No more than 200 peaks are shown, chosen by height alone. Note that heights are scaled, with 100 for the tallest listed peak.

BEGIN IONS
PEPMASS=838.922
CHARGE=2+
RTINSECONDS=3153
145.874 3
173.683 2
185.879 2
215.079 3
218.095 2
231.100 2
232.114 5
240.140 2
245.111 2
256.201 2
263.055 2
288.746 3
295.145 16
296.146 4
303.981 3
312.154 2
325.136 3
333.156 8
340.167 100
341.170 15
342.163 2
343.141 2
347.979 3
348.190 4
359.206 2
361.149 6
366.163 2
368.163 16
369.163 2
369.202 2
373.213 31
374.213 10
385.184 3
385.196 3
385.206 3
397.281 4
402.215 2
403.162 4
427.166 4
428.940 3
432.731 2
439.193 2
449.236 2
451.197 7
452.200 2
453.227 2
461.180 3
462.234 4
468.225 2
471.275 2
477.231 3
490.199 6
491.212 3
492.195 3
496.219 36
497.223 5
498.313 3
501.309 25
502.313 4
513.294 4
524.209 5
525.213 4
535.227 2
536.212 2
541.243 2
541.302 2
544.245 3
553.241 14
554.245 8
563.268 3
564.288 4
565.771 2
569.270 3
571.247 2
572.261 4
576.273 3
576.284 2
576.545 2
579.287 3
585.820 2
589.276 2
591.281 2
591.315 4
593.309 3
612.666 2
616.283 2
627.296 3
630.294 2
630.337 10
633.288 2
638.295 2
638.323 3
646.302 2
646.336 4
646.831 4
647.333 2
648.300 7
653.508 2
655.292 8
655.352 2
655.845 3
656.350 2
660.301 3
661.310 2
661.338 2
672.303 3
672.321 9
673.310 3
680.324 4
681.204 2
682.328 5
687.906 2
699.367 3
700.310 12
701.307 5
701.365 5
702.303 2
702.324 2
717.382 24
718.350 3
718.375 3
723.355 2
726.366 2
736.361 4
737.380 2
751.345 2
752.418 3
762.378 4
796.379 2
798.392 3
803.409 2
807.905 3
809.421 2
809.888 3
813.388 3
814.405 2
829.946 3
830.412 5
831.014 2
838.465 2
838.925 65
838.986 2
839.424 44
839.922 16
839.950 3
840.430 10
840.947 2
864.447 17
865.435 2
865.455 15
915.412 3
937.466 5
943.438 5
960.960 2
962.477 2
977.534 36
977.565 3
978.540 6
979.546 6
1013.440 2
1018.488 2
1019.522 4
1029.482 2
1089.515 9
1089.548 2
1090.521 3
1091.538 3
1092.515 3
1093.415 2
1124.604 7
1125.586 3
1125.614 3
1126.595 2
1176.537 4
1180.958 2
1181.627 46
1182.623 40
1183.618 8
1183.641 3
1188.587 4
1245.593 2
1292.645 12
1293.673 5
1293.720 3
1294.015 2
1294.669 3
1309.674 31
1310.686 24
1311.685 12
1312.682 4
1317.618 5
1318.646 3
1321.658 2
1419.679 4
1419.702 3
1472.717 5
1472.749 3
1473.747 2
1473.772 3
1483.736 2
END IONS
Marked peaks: 333.156: QGF internal | 340.167: a2 | 341.170: a2 iso1 | 348.190: LFS internal | 368.163: b2 | 369.163: b2 iso1 | 373.213: y3 | 374.213: y3 iso1 | 432.731: y7²⁺ | 468.225: a3 | 496.219: b3 | 497.223: b3 iso1 | 501.309: y4 | 502.313: y4 iso1 | 535.227: b4-H2O | 536.212: b4-NH3 | 553.241: b4 | 554.245: b4 iso1 | 591.315: y10²⁺ | 630.337: y5 | 646.336: y11-H2O²⁺ | 646.831: y11-NH3²⁺ | 647.333: y11-NH3²⁺ iso1 | 655.352: y11²⁺ | 672.321: a5 | 699.367: y6-H2O | 700.310: b5 | 717.382: y6 | 796.379: b6-NH3 | 813.388: b6 | 830.412: parent-NH3²⁺ | 838.925: parent²⁺ | 839.424: parent²⁺ iso1 | 839.922: parent²⁺ iso2 | 840.430: parent²⁺ iso3 | 864.447: y7 | 865.455: y7 iso1 | 943.438: b7-NH3 | 977.534: y8 | 978.540: y8 iso1 | 979.546: y8 iso2 | 1029.482: b8-H2O | 1124.604: y9 | 1125.614: y9 iso1 | 1176.537: b9 | 1181.627: y10 | 1182.623: y10 iso1 | 1183.618: y10 iso2 | 1292.645: y11-NH3 | 1309.674: y11 | 1310.686: y11 iso1 | 1311.685: y11 iso2 | 1312.682: y11 iso3 | 1472.749: y12 | 1473.747: y12 iso1
Assignment: [Carbamidomethyl]-FYQGFLFSEKPEK - highly likely, 90%
Mods: carbamidomethylation on the N-terminus
Molecular formula: C81H113N17O22
Share of listed intensity explained: 64%
Bonds covered: 10 of 12
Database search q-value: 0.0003
From protein: DNA-dependent protein kinase catalytic subunit (PRKDC, P78527)
Protein's organism: Homo sapiens
Order not shown by the fragments: P11-K13

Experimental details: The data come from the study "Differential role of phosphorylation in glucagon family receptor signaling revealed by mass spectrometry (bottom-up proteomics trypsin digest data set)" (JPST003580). Sample source (organism): Homo sapiens. The study asks which C-terminal tail residues of glucagon-family class B1 GPCRs (GCGR, GIPR, GLP-1R) become phosphorylated after agonist stimulation. In this bottom-up dataset, HEK293-derived cells transiently expressing FLAG-tagged GCGR or GIPR were stimulated for 10 min with 1 µM native peptide agonist or DMSO vehicle. In a further GCGR experiment, cells were treated with a biotinylated agonist or antagonist and the receptor was enriched on streptavidin. Receptors were immunoprecipitated or enriched and digested with trypsin for phosphopeptide quantification. Sample details: strain: FreeStyle 293-F; material: cells; treatment: vehicle (DMSO); time: 10 min. Enzymatic digestion was performed using trypsin.